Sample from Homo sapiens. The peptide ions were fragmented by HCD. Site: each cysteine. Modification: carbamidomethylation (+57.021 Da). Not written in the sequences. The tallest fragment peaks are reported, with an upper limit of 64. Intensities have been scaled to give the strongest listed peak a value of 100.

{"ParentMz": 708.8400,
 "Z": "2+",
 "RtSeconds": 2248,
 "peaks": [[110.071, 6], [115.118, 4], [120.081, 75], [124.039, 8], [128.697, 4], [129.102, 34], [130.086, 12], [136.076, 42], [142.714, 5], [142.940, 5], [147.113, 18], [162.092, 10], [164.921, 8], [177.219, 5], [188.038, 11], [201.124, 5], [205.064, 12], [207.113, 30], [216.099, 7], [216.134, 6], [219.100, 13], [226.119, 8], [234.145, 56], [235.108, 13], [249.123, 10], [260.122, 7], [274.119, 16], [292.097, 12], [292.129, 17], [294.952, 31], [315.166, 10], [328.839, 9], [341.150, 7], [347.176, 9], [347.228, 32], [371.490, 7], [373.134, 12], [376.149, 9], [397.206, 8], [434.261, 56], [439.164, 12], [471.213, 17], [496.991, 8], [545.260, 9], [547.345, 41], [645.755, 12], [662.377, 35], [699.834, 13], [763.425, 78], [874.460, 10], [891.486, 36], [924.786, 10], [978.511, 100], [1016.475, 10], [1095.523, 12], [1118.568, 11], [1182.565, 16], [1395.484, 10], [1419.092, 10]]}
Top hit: FSGM(ox)SQTDLSLSK (99%)
Calculated mass: 1415.6602 Da
Precursor error: +3.7 ppm
Explained intensity: 69%
Bonds covered: 11 of 12
Protein match: Serpin B6 (SERPINB6, P35237)
Protein positions: 302-314
Protein's organism: Homo sapiens
Precursor neutral mass: 1415.665 Da
Fragment ions:
120.081 → imm(F)
129.102 → y1-H2O
130.086 → y1-NH3
147.113 → y1
201.124 → int LS
205.064 → int GM(ox)
207.113 → a2
216.099 → int SQ
216.134 → y2-H2O
234.145 → y2
235.108 → b2
274.119 → b3-H2O
292.097 → int SGM(ox)
292.129 → b3
347.228 → y3
434.261 → y4
439.164 → b4
547.345 → y5
662.377 → y6
699.834 → prec-H2O²⁺
763.425 → y7
874.460 → y8-NH3
891.486 → y8
978.511 → y9
1118.568 → y11-CH4SO
1182.565 → y11